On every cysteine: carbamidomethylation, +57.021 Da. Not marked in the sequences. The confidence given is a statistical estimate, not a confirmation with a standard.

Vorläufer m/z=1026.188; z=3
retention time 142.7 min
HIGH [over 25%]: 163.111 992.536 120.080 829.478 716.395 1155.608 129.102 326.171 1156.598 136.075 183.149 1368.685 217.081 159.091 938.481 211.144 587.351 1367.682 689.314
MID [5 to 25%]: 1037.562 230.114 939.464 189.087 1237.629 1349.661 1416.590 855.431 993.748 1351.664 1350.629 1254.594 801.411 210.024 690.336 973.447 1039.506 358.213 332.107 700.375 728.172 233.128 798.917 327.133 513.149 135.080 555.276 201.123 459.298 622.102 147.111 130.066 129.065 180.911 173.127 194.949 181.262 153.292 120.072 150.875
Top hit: SEDPLFVLEHSLPIDTQYYLEQQLAK
Confidence in the match: 90%
Other contenders: none close
Modified residues: none | Elemental formula: C141H214N32O45 | Share of listed intensity explained: 59% | Protein: DNA polymerase delta catalytic subunit (POLD1, P28340) | Location: 939-964 | Precursor neutral mass: 3075.542 Da | Order taken from the database: S1-E2, P4-F6, V7-S11, P13-Q17, Q23-A25
Annotated peaks: 992.536 -> y8 | 120.080 -> Imm-F | 829.478 -> y7 | 716.395 -> y6 | 1155.608 -> y9 | 129.102 -> y1-18 | 326.171 -> internal-DPL | 136.075 -> Imm-Y | 183.149 -> internal-PL-28 | 1368.685 -> b12+i | 217.081 -> b2 | 211.144 -> internal-PL | 587.351 -> y5 | 1367.682 -> b12 | 689.314 -> b6 | 230.114 -> internal-TQ | 189.087 -> a2 | 1349.661 -> b12-18 | 855.431 -> y14^2 | 1254.594 -> b11 | 358.213 -> internal-PLF | 332.107 -> b3 | 327.133 -> internal-YY | 555.276 -> internal-PIDTQ | 201.123 -> y2-17 | 459.298 -> y4 | 147.111 -> y1

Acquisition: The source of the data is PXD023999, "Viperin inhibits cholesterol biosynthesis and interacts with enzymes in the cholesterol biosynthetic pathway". Species of origin: Homo sapiens. The study asks how the antiviral protein viperin affects cholesterol biosynthesis and which proteins it binds. FLAG-tagged viperin or empty vector was expressed in HEK293T cells, and anti-FLAG immunoprecipitates were analysed by label-free proteomics in triplicate to define the viperin interactome. The sample was digested using trypsin. Measured on Orbitrap Fusion (HCD).